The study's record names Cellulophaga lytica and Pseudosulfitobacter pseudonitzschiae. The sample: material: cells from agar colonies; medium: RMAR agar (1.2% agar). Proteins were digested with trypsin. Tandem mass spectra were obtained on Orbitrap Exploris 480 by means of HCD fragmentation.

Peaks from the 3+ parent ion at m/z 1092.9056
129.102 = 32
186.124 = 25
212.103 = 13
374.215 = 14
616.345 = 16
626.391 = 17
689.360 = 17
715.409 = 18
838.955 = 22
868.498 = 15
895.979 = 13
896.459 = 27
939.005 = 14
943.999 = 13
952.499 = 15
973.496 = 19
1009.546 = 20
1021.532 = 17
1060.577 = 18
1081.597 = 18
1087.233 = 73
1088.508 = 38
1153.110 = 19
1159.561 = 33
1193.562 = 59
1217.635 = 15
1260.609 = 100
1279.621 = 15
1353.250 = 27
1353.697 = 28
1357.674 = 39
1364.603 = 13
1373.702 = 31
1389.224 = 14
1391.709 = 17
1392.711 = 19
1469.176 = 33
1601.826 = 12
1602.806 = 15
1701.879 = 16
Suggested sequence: ETASLDKYLQEIGKVDLITADEEVELAQR
Confidence: 90%
Not ruled out: n/a
Modified residues: none
Chemical formula: C142H234N36O52
Mass error: +5.4 ppm
Intensity explained: 48%
Bonds covered: 12 of 28
Source protein: RNA polymerase, sigma 70 subunit, RpoD subfamily (Celly_0659, F0RB92)
Position in protein: 14-42
Neutral mass: 3275.695 Da
Labelled peaks: GK internal = 186.12, y3 = 374.22, y5 = 616.35, y6 = 715.41, b16(2+) = 895.98, b17-17(2+) = 944.00, b17(2+) = 952.50, y8 = 973.50, b9 = 1021.53, prec-17(3+) = 1087.23, y9 = 1088.51, y10 = 1159.56, y11 = 1260.61, y12 = 1373.70, b12 = 1391.71, b12 13C = 1392.71, y14 = 1601.83